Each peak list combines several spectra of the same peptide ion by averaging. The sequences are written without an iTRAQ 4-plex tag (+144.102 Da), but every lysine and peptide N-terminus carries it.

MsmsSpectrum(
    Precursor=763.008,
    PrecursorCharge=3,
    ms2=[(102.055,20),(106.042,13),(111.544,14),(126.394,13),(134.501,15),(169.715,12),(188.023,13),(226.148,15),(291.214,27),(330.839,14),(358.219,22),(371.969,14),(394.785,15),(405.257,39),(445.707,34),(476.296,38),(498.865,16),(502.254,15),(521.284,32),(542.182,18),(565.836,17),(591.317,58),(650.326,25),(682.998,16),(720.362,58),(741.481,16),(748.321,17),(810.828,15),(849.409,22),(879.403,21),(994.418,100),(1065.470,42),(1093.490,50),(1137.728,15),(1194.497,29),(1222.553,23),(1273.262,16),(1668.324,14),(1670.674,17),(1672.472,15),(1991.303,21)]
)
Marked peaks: 102.055 [Imm-E]; 291.214 [y1]; 358.219 [b2]; 405.257 [y2]; 476.296 [y3]; 521.284 [b3]; 591.317 [y4]; 650.326 [b4]; 720.362 [y5]; 810.828 [y13-NH3 2+]; 849.409 [y6]; 879.403 [b6]; 994.418 [b7]; 1065.470 [y8]; 1093.490 [b8]; 1194.497 [y9]; 1222.553 [b9]
Putative peptide: NVYENDDVEDTEEDANK
Est. probability: 0.99
Formula: C88[13C]6H143N23[15N]2O41
Monoisotopic mass: 2286.0015 Da
Matched intensity: 62%

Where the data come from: The sample material stems from Plasmodium falciparum. Precursors were fragmented using HCD.